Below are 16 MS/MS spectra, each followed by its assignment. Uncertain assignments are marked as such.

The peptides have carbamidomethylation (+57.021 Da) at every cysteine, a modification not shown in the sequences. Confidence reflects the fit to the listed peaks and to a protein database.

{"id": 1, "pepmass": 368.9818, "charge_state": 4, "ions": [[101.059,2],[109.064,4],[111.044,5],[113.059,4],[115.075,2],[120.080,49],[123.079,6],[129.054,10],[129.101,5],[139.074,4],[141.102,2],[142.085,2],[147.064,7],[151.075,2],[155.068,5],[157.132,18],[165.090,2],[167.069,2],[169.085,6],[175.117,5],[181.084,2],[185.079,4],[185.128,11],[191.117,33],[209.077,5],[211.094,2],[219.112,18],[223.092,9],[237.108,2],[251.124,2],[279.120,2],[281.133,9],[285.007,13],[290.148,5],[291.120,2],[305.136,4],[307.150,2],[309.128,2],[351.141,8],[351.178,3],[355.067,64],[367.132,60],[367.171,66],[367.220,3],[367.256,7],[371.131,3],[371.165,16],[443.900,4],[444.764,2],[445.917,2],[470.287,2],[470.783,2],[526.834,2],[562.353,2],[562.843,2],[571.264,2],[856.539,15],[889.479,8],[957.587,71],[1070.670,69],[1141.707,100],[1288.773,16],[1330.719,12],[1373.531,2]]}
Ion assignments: {"175.117": "y(1)+ +R", "856.539": "y(8)+", "957.587": "y(9)+ +T", "1070.670": "y(10)+ +I", "1141.707": "y(11)+ +A", "1288.773": "y(12)+ +F", "185.128": "b(2)+ +IA", "470.783": "y(9)-NH3++", "526.834": "y(10)-H2O++", "562.353": "y(11)-H2O++", "562.843": "b(12)-H2O++", "157.132": "a(2)+", "191.117": "int. AF-CO", "219.112": "int. AF", "290.148": "int. AFA", "120.080": "immonium F"}
Peptide candidates:
#1 IAFAITAIKGVGRR (90%)
Modifications: none
Calculated monoisotopic mass: 1471.8987 Da
Bonds covered: 6 of 13

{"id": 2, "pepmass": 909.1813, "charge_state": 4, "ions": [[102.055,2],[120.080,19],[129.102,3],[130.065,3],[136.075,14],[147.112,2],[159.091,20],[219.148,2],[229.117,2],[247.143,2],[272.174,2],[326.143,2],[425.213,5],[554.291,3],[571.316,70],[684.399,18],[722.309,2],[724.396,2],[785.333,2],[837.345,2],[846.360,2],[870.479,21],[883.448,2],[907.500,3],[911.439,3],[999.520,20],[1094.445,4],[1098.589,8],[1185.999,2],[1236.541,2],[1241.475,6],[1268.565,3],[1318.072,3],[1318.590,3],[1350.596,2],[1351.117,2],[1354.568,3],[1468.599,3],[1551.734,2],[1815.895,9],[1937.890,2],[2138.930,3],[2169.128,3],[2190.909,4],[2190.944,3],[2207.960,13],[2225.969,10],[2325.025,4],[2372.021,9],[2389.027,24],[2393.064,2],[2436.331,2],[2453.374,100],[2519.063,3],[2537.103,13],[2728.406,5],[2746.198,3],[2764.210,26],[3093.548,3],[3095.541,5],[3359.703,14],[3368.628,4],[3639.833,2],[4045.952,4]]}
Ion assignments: {"147.112": "y(1)+ +K", "571.316": "y(5)+", "684.399": "y(6)+ +I", "870.479": "y(7)+ +W", "999.520": "y(8)+ +E", "1098.589": "y(9)+ +V", "722.309": "b(6)+", "837.345": "b(7)+ +D", "1094.445": "b(9)+ +EQ", "1241.475": "b(10)+ +M(+15.99)", "1354.568": "b(11)+ +L", "1468.599": "b(12)+ +N", "2138.930": "b(18)+", "2225.969": "b(19)+ +S", "2389.027": "b(20)+ +Y", "1268.565": "b(21)++ +F", "1318.072": "b(22)++ +V", "2764.210": "b(23)+ +E", "129.102": "y(1)-H2O+", "554.291": "y(5)-NH3+", "2207.960": "b(19)-H2O+", "2325.025": "b(20)-CH4SO+", "2372.021": "b(20)-NH3+", "1185.999": "b(20)-H2O++", "2519.063": "b(21)-NH3+", "2746.198": "b(23)-H2O+", "219.148": "int. FV-CO", "229.117": "int. EV", "247.143": "int. FV", "326.143": "int. PNN", "425.213": "int. PNNV", "102.055": "immonium E", "120.080": "immonium F", "136.075": "immonium Y", "159.091": "immonium W"}
Peptide candidates:
#1 MSM(+15.99)KEVDEQM(+15.99)LNVQNKNSSYFVEWIPNNVK (60%)
#2 M(+15.99)SMKEVDEQM(+15.99)LNVQNKNSSYFVEWIPNNVK (35%)
These differ only in where the modification sits.

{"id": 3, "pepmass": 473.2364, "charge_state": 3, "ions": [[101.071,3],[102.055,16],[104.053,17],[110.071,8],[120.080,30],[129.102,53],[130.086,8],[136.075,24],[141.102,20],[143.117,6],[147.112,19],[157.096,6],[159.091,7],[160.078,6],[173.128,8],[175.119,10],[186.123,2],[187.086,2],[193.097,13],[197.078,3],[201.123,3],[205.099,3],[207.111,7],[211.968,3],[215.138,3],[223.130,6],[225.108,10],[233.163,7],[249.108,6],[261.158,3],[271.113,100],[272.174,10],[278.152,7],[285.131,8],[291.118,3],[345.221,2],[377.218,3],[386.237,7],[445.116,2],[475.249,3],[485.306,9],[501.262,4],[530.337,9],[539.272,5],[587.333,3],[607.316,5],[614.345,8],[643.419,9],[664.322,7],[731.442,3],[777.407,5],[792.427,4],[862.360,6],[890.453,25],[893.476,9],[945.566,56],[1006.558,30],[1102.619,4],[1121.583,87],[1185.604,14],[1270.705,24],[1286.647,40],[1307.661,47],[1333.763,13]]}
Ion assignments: {"147.112": "y(1)+ +K", "278.152": "y(2)+ +M", "377.218": "y(3)+ +V", "1185.604": "y(9)+", "1286.647": "y(10)+ +T", "129.102": "y(1)-H2O+", "130.086": "y(1)-NH3+", "205.099": "a(2)+", "104.053": "immonium M", "120.080": "immonium F"}
Peptide candidates:
#1 MTDFDRFKVMK (99%)
Modifications: none
Calculated monoisotopic mass: 1416.6894 Da
Bonds covered: 5 of 10

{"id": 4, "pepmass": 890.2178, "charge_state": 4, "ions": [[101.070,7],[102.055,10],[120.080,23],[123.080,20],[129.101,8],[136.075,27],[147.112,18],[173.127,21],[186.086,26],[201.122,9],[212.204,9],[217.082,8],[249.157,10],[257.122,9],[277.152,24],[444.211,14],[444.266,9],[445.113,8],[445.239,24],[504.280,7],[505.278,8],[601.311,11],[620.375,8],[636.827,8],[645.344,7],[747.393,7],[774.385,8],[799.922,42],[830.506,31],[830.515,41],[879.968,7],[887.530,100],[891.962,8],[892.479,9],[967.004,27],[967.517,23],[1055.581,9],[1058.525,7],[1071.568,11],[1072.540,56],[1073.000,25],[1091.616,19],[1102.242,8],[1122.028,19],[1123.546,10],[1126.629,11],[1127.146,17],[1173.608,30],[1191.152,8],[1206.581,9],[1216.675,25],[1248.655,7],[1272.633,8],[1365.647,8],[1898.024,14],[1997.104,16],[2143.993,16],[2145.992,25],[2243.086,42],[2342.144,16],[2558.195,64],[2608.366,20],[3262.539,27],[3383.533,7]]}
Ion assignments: {"147.112": "y(1)+ +K", "620.375": "y(5)+", "830.515": "y(7)+ +PI", "887.530": "y(8)+ +G", "444.266": "y(8)++", "1216.675": "y(11)+ +SEL", "186.086": "b(2)+ +AN", "257.122": "b(3)+ +A", "2143.993": "b(20)+", "2243.086": "b(21)+ +V", "1122.028": "b(21)++", "2342.144": "b(22)+ +V", "2558.195": "b(24)+ +SE", "129.101": "y(1)-H2O+", "504.280": "y(4)-NH3+", "1206.581": "b(23)-NH3++", "101.070": "immonium Q", "102.055": "immonium E", "120.080": "immonium F", "136.075": "immonium Y"}
Peptide candidates:
#1 ANAEYM(+15.99)SPSGKVPFIHVGNQVVSELGPIVQFVK (90%)
Modifications: oxidation on M6
Calculated monoisotopic mass: 3556.8388 Da
Bonds covered: 10 of 32

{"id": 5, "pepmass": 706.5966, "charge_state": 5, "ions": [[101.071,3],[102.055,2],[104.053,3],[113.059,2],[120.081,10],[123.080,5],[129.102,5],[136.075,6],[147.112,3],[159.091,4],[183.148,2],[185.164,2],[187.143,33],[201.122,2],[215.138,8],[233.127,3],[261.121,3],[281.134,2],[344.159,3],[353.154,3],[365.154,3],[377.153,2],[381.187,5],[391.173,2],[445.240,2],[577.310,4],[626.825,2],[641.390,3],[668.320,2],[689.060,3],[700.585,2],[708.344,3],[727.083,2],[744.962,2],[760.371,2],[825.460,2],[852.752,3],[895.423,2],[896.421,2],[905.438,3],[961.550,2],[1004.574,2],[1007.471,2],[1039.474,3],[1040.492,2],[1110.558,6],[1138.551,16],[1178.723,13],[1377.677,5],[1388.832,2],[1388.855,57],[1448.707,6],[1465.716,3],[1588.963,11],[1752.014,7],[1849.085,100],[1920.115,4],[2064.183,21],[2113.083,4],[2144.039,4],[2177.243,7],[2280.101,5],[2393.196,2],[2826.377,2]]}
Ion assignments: {"147.112": "y(1)+ +K", "1178.723": "y(11)+", "1388.855": "y(13)+ +PL", "1588.963": "y(15)+ +TV", "1752.014": "y(16)+ +Y", "1849.085": "y(17)+ +P", "1920.115": "y(18)+ +A", "2064.183": "y(20)+ +GS", "2177.243": "y(21)+ +L", "215.138": "b(2)+ +TI", "129.102": "y(1)-H2O+", "668.320": "b(12)-NH3++", "1110.558": "b(21)-H2O++", "187.143": "a(2)+", "201.122": "int. TV", "233.127": "int. PY-CO", "261.121": "int. PY", "101.071": "immonium Q", "104.053": "immonium M", "120.081": "immonium F", "136.075": "immonium Y"}
Peptide candidates:
#1 TIPYSDKLFGMVLGSAPYTVPLPKKPVQSGPLK (90%)
Modifications: none
Calculated monoisotopic mass: 3527.9466 Da
Bonds covered: 10 of 32

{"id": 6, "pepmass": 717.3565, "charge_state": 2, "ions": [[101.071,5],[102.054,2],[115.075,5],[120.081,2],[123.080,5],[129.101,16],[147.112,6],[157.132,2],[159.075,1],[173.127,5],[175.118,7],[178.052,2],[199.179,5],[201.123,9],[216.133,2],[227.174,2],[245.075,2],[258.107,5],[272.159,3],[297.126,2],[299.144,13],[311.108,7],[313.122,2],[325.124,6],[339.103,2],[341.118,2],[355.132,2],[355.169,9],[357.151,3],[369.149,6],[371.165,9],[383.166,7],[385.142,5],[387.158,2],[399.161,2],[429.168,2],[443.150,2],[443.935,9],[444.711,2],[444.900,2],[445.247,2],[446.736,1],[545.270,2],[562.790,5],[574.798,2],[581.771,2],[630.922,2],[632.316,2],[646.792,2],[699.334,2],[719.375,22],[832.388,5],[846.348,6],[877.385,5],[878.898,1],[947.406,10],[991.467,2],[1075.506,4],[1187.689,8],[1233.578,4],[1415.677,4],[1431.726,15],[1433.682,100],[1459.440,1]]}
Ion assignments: {"175.118": "y(1)+ +R", "545.270": "y(4)+ +PSW", "632.316": "y(5)+ +S", "832.388": "y(7)+ +AE", "947.406": "y(8)+ +D", "1075.506": "y(9)+ +K", "581.771": "y(10)++ +S", "1233.578": "y(11)+ +A", "201.123": "b(2)+ +SL", "272.159": "b(3)+ +A", "173.127": "a(2)+", "1433.682": "parent+", "102.054": "immonium E"}
Peptide candidates:
#1 SLASKDAESPSWR (90%)
Modifications: none
Calculated monoisotopic mass: 1432.6947 Da
Bonds covered: 8 of 12

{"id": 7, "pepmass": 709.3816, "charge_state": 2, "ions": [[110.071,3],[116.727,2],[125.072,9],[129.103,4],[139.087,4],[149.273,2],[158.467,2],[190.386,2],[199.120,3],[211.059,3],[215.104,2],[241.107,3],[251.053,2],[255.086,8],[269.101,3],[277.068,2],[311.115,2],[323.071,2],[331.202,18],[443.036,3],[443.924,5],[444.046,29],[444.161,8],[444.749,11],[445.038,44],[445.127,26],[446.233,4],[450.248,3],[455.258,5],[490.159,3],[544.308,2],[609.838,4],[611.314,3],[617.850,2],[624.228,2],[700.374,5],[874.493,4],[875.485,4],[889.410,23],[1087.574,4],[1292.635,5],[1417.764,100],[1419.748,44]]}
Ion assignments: {"331.202": "y(3)+ +PSK", "446.233": "y(4)+ +D", "875.485": "b(7)+", "1087.574": "b(9)+ +PD", "129.103": "y(1)-H2O+", "700.374": "parent-H2O++", "1417.764": "parent+", "110.071": "immonium H"}
Peptide candidates:
#1 KHIWPNVPDPSK (90%)
Modifications: none
Calculated monoisotopic mass: 1416.7514 Da
Bonds covered: 3 of 11

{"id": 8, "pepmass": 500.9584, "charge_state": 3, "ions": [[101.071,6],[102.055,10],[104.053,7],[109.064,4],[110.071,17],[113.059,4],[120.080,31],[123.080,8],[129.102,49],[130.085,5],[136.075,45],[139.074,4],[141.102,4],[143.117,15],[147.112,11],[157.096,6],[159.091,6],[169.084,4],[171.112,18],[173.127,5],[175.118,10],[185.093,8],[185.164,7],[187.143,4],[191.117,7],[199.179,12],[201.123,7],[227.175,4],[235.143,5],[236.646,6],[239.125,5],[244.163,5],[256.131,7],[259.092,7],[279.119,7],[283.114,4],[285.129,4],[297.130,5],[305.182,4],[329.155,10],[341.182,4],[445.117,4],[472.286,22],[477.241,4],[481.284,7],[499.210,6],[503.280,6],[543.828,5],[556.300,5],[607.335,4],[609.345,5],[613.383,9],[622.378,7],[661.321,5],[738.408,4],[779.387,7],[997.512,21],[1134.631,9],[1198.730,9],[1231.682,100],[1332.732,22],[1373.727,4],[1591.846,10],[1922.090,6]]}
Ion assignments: {"147.112": "y(1)+ +K", "1134.631": "y(11)+", "1231.682": "y(12)+ +P", "171.112": "b(2)+ +IG", "129.102": "y(1)-H2O+", "130.085": "y(1)-NH3+", "109.064": "y(2)-NH3++", "503.280": "y(5)-NH3+", "607.335": "y(12)-H2O++", "143.117": "a(2)+", "256.131": "int. PSA", "341.182": "int. GVPS", "102.055": "immonium E"}
Peptide candidates:
#1 IGVPSATEIIKASSK (90%)
Modifications: none
Calculated monoisotopic mass: 1499.8559 Da
Bonds covered: 4 of 14

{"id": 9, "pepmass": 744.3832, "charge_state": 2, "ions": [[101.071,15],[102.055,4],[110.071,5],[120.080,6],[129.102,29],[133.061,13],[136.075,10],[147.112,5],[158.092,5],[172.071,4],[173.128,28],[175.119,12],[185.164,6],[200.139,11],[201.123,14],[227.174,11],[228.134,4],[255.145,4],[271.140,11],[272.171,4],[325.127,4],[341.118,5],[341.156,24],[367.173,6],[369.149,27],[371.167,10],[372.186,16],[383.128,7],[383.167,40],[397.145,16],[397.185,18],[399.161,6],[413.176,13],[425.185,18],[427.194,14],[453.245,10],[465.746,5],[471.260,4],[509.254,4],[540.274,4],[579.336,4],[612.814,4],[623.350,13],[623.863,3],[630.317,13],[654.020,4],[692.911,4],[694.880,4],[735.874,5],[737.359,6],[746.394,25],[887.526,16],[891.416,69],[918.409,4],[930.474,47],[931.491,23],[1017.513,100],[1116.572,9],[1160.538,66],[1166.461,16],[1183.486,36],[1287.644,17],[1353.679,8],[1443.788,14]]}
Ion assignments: {"175.119": "y(1)+ +R", "930.474": "y(8)+", "465.746": "y(8)++", "1017.513": "y(9)+ +S", "509.254": "y(9)++", "1116.572": "y(10)+ +V", "1287.644": "y(12)+ +GN", "201.123": "b(2)+ +TV", "372.186": "b(4)+ +GN", "471.260": "b(5)+ +V", "158.092": "y(1)-NH3+", "453.245": "b(5)-H2O+", "540.274": "b(6)-H2O+", "173.128": "a(2)+", "735.874": "parent-NH3++", "271.140": "int. VGN", "101.071": "immonium Q"}
Peptide candidates:
#1 TVGNVSPTAQMVQR (90%)
Modifications: none
Calculated monoisotopic mass: 1486.7562 Da
Bonds covered: 5 of 13

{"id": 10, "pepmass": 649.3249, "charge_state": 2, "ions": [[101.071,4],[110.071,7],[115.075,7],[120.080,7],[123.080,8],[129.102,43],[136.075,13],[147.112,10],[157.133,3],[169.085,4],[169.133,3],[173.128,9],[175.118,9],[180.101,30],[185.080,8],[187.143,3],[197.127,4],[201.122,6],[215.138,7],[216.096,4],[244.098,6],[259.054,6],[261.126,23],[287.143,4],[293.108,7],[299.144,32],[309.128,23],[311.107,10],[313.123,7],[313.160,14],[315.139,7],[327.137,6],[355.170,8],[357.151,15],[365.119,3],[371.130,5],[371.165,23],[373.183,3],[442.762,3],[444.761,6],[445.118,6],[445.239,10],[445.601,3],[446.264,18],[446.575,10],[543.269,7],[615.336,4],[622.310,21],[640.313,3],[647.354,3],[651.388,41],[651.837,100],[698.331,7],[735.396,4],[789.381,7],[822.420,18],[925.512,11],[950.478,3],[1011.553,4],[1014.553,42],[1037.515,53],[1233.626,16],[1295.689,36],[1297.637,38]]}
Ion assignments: {"175.118": "y(1)+ +R", "622.310": "y(6)+", "735.396": "y(7)+ +L", "822.420": "y(8)+ +S", "950.478": "y(9)+ +Q", "1037.515": "y(10)+ +S", "261.126": "b(2)+ +LM(+15.99)", "197.127": "b(2)-CH4SO+", "640.313": "parent-H2O++", "1297.637": "parent+", "101.071": "immonium Q"}
Peptide candidates:
#1 LM(+15.99)SQSLSSVSSR (99%)
Modifications: oxidation on M2
Calculated monoisotopic mass: 1296.6344 Da
Bonds covered: 6 of 11

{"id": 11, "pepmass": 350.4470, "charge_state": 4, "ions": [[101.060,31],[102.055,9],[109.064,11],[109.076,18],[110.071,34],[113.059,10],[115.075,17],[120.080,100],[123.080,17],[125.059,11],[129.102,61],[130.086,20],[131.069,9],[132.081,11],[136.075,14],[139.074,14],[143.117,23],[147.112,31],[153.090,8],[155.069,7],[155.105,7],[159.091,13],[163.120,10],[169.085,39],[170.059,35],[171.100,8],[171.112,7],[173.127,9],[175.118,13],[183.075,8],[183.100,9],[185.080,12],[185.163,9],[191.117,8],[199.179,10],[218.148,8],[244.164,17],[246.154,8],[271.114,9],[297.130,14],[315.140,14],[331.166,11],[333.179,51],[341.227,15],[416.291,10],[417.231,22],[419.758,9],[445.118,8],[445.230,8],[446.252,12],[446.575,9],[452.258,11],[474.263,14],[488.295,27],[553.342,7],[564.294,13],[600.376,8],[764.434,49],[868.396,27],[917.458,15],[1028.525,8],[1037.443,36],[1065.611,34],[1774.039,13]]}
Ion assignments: {"147.112": "y(1)+ +K", "218.148": "y(2)+ +A", "416.291": "y(4)+ +VV", "553.342": "y(5)+ +H", "764.434": "y(7)+ +PN", "417.231": "b(3)+ +M(+15.99)RI", "564.294": "b(4)+ +F", "129.102": "y(1)-H2O+", "130.086": "y(1)-NH3+", "488.295": "int. RIFA", "110.071": "immonium H", "120.080": "immonium F"}
Peptide candidates:
#1 M(+15.99)RIFAPNHVVAK (99%)
Modifications: oxidation on M1
Calculated monoisotopic mass: 1397.7602 Da
Bonds covered: 7 of 11

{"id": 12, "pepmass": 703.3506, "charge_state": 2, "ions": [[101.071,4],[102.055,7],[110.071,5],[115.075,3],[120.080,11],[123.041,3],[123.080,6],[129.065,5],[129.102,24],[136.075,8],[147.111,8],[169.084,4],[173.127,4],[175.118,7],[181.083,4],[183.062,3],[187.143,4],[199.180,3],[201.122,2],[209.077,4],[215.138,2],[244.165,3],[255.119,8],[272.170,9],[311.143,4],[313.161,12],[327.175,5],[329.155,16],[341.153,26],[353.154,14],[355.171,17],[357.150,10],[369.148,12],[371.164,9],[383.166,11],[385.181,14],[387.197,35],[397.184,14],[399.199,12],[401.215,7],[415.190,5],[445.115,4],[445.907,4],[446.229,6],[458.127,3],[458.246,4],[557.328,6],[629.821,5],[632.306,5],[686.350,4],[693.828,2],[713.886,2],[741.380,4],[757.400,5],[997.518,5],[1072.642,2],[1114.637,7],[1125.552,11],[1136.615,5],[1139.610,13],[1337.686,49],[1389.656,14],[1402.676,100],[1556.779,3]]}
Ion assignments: {"175.118": "y(1)+ +R", "272.170": "y(2)+ +P"}
Peptide candidates:
#1 TALSMGLNGTMGPR (55%)

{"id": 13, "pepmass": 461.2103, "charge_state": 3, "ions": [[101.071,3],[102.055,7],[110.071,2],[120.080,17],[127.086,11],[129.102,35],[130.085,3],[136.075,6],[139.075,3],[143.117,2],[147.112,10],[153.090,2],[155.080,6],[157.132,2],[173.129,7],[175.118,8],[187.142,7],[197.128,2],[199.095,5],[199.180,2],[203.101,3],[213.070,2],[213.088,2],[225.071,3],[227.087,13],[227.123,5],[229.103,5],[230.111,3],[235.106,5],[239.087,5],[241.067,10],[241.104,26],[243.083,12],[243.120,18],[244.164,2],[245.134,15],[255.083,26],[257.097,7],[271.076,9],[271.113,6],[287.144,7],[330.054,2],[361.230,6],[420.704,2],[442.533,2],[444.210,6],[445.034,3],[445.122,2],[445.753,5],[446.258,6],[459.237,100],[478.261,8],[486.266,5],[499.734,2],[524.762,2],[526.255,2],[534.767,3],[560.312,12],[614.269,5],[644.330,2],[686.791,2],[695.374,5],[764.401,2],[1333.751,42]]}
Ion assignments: {"147.112": "y(1)+ +K", "560.312": "y(5)+", "764.401": "y(7)+ +GF", "499.734": "y(9)++ +SM(+15.99)", "614.269": "y(11)++ +DN", "155.080": "b(2)+ +GP", "129.102": "y(1)-H2O+", "130.085": "y(1)-NH3+", "486.266": "y(4)-NH3+", "127.086": "a(2)+", "102.055": "immonium E", "120.080": "immonium F"}
Peptide candidates:
#1 GPDNSM(+15.99)GFGAERK (90%)
Modifications: oxidation on M6
Calculated monoisotopic mass: 1380.6092 Da
Bonds covered: 5 of 12

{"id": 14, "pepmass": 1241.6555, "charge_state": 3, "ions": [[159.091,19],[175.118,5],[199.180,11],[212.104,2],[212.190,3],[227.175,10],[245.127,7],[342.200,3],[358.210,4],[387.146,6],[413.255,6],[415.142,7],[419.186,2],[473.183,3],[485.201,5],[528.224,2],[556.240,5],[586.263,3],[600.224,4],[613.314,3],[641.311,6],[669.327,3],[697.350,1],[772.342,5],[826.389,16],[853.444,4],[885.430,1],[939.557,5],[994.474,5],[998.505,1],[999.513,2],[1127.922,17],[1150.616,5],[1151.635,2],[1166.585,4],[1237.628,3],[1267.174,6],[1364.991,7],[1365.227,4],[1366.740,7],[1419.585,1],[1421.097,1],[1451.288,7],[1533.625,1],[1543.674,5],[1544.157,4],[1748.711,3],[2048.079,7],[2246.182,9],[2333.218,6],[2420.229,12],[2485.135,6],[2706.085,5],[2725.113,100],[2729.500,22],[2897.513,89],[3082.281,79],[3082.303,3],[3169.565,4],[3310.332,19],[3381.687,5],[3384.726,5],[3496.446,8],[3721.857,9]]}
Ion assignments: {"175.118": "y(1)+ +R", "939.557": "y(8)+", "2048.079": "y(18)+", "2246.182": "y(20)+ +PT", "2333.218": "y(21)+ +S", "2420.229": "y(22)+ +S", "1267.174": "y(23)++ +L", "2729.500": "y(25)+ +PV", "1365.227": "y(25)++", "2897.513": "y(27)+ +PA", "3381.687": "y(32)+", "1127.922": "y(32)+++", "227.175": "b(2)+ +IL", "342.200": "b(3)+ +D", "697.350": "b(7)+", "826.389": "b(8)+ +E", "994.474": "b(10)+ +PA", "199.180": "a(2)+"}
Peptide candidates:
#1 ILDPNSGEPAPVLSSPTPTDLSTFLSFPSPEKLLR (90%)
Modifications: none
Calculated monoisotopic mass: 3721.9455 Da
Bonds covered: 12 of 34

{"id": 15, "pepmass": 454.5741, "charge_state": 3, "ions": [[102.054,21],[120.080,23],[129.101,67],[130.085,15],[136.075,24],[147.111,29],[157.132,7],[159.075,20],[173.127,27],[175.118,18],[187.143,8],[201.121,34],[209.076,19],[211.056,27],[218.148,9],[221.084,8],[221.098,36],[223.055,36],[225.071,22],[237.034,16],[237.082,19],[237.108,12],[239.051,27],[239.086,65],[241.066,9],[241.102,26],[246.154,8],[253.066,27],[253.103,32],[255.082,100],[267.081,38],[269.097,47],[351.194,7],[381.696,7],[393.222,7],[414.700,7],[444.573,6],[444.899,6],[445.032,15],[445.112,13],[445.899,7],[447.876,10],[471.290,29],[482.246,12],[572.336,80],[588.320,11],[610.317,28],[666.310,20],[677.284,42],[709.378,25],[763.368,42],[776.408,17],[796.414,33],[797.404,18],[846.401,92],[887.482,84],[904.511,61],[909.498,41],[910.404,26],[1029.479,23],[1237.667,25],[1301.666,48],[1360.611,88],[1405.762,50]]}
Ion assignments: {"147.111": "y(1)+ +K", "218.148": "y(2)+ +A", "471.290": "y(5)+ +GPV", "572.336": "y(6)+ +T", "588.320": "y(12)++", "677.284": "b(7)+", "129.101": "y(1)-H2O+", "130.085": "y(1)-NH3+", "201.121": "y(2)-NH3+", "159.075": "a(2)+", "102.054": "immonium E"}
Peptide candidates:
#1 GEM(+15.99)KGSAITGPVAK (90%)
Modifications: oxidation on M3
Calculated monoisotopic mass: 1360.7021 Da
Bonds covered: 6 of 13

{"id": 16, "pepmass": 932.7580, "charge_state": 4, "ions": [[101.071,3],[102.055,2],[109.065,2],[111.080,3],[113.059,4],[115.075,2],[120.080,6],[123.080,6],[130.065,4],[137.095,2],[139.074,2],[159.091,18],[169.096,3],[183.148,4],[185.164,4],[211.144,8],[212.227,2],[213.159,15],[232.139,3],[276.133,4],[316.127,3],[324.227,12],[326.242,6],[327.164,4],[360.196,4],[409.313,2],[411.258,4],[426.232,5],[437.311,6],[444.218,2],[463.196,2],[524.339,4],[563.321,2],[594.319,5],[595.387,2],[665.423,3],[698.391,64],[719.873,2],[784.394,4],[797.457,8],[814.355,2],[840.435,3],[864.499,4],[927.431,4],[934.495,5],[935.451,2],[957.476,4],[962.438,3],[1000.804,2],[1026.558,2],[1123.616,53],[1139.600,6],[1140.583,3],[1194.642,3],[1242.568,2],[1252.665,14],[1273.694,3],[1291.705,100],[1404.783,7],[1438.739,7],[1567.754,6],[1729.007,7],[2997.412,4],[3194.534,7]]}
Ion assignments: {"232.139": "y(2)+ +GR", "360.196": "y(3)+ +Q", "698.391": "y(6)+ +PQL", "797.457": "y(7)+ +V", "1026.558": "y(9)+ +TQ", "1123.616": "y(10)+ +P", "1194.642": "y(11)+ +A", "1291.705": "y(12)+ +P", "1404.783": "y(13)+ +L", "864.499": "y(16)++ +PLL", "213.159": "b(2)+ +LV", "326.242": "b(3)+ +L", "665.423": "b(6)+ +PEL", "1139.600": "b(11)+", "1252.665": "b(12)+ +L", "1438.739": "b(13)+ +W", "1273.694": "y(12)-H2O+", "185.164": "a(2)+", "169.096": "int. PA", "183.148": "int. LP-CO", "211.144": "int. LP", "276.133": "int. FQ", "316.127": "int. WE", "324.227": "int. PLL", "327.164": "int. PTQ", "411.258": "int. SPLL", "426.232": "int. PTQV", "437.311": "int. PLLL", "463.196": "int. WEF", "594.319": "int. PAPTQV", "101.071": "immonium Q", "102.055": "immonium E", "120.080": "immonium F", "159.091": "immonium W"}
Peptide candidates:
#1 LVLPELNSSGELWEFQASPLLLPAPTQVPQLQGR (90%)
Modifications: none
Calculated monoisotopic mass: 3726.9985 Da
Bonds covered: 16 of 33

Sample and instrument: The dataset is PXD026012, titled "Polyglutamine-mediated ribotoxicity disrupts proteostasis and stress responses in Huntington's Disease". Species listed for the study: Homo sapiens and Mus musculus. The study asks how polyglutamine-expanded huntingtin disrupts translation, leading to ribosome pausing, collisions and eIF5A depletion in Huntington's disease models. Proteomics was done on isolated polysomes, including RNase-digested polysomes, and on detergent-resistant aggregate fractions from HD mouse brain and cultured cells. Polysome or detergent-resistant aggregate proteins precipitated with methanol-chloroform, reduced, alkylated and trypsin digested in urea. Peptides were separated by nanoLC on a C18 EASY-Spray column and analysed by data-dependent MS/MS on a Q Exactive Plus or Orbitrap Elite. Enzyme: trypsin. The peak lists were processed by MaxQuant, which moves fragments of known charge to their 1+ m/z.